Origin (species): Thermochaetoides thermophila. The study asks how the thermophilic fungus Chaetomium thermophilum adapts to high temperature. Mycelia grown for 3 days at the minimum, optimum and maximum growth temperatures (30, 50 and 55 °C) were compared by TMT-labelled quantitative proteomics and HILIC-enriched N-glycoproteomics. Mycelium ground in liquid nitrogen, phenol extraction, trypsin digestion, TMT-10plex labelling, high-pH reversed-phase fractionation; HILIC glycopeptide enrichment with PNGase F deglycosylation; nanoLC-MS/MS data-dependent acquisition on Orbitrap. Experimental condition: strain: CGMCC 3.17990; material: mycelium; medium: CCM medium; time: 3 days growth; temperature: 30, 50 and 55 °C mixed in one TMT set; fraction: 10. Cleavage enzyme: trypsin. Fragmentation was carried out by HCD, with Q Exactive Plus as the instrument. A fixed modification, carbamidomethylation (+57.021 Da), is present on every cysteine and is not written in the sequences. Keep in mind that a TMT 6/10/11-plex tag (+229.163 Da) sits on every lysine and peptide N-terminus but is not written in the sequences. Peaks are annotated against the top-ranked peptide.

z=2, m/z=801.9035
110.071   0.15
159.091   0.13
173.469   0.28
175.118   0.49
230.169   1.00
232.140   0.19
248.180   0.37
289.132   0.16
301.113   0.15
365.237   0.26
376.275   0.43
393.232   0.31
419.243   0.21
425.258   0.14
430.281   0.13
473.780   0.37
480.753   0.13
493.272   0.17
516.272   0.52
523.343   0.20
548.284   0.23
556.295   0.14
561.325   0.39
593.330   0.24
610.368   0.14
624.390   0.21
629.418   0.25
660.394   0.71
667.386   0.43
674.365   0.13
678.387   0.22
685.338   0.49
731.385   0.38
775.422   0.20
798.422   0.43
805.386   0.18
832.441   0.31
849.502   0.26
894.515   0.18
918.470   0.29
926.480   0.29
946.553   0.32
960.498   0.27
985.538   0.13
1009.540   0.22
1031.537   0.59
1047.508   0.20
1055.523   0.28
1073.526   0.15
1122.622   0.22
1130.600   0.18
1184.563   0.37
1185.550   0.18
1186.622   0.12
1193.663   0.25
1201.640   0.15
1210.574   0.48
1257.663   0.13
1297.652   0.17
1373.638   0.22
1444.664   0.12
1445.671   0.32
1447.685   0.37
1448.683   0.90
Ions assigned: 175.118 is y1; 230.169 is whole tag; 289.132 is y2-17; 365.237 is a1; 393.232 is b1; 419.243 is y3; 548.284 is y4; 556.295 is b2; 685.338 is b3; 798.422 is b4; 805.386 is y6; 918.470 is y7; 926.480 is b5; 1047.508 is y8; 1055.523 is b6; 1184.563 is b7; 1210.574 is y9; 1297.652 is b8
Suggested sequence: YYEIQEELMR
Reliability: very high
Molecular formula: C69[13C]4H112N15[15N]O22S
Calculated mass: 1601.7962 Da
Backbone bonds with an ion: 9 of 9
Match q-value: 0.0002
Neutral mass: 1601.792 Da